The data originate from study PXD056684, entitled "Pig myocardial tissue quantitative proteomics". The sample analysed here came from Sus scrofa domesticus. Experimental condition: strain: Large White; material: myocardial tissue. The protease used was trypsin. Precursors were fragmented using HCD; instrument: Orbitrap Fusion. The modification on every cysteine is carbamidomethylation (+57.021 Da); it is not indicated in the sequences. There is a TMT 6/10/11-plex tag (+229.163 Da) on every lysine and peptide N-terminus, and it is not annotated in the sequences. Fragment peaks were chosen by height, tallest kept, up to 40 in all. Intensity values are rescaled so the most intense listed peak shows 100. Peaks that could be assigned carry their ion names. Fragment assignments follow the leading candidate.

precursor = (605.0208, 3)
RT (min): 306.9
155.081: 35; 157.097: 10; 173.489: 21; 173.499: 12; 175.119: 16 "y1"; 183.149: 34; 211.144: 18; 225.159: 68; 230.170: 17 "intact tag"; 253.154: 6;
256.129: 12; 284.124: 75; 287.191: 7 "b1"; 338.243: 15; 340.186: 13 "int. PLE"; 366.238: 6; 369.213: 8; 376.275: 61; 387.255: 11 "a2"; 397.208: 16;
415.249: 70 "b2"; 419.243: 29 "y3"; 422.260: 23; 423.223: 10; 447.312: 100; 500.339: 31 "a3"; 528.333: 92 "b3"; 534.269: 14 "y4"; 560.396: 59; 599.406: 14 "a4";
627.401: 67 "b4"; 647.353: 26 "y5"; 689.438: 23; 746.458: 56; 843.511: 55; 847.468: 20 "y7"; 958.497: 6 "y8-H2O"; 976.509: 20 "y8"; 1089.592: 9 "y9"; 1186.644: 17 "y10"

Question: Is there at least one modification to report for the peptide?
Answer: No, none to report.

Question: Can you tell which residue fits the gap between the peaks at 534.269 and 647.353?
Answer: The observed gap, 113.084, agrees with the residue mass of leucine or isoleucine (L/I), 113.084.

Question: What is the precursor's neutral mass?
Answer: Computed: 1812.041 Da. Method: (m/z − 1.00728) × 3.

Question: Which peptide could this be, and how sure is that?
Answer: GQLVPLETVLDMLR, confident, 99%

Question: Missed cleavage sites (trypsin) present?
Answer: No site was missed.

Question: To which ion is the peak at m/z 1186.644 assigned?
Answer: For m/z 1186.644, the assignment is y10: the last 10 residues (PLETVLDMLR), charge 1+.

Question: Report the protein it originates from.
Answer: Adenylate kinase isoenzyme 1 (AK1, P00571), residues 64 to 77; the same sequence is also encoded elsewhere (other genes: 4).